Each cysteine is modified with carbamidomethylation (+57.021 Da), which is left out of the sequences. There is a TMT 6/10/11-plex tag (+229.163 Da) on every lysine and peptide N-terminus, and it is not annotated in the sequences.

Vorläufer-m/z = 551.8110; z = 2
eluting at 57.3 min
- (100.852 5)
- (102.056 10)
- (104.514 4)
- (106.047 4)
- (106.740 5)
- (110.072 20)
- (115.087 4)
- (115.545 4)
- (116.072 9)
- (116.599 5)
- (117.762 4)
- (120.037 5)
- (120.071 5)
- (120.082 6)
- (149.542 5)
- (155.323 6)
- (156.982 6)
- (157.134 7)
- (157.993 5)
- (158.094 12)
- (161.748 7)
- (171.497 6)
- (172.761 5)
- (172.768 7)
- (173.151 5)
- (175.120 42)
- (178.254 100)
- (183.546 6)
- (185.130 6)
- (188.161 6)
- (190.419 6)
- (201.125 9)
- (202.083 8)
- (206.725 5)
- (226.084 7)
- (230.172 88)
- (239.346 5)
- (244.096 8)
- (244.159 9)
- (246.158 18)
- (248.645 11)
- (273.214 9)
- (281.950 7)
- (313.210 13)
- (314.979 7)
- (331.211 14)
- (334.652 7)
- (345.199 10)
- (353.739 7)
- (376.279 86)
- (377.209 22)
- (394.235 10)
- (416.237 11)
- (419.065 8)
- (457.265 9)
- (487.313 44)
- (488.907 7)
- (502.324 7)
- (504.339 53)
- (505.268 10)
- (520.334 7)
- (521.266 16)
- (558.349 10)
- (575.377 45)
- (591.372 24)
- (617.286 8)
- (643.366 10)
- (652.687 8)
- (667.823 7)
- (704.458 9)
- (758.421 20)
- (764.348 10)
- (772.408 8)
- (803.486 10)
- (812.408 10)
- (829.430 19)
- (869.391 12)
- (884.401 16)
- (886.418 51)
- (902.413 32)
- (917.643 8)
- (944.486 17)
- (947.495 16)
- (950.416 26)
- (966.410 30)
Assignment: DALNEGVR - 0.90
Mods: only the fixed ones | Molecular formula: C43[13C]4H80N13[15N]O16 | Precursor mass error: +8.4 ppm | Bonds covered: 6 of 7 | Source protein: Hydro-lyase, Fe-S type, tartrate/fumarate subfamily, alpha subunit (Dhaf_4397, B8FVK0) | Taxon: Desulfitobacterium hafniense
Peak identities:
175.120 → y1
331.211 → y3
758.421 → y7
345.199 → b1
416.237 → b2
643.366 → b4
772.408 → b5
829.430 → b6
158.094 → y1-17
812.408 → b6-17
102.056 → Imm-E
230.172 → intact tag

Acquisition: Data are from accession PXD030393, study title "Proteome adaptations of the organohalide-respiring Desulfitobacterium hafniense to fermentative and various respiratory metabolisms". Organism: Desulfitobacterium hafniense DCB-2. The sample: strain: DCB-2; material: cells; extract: OFF-Gel peptide fraction; fraction: 02. Protease used: trypsin. Instrument: Orbitrap Fusion Lumos (fragmentation by HCD).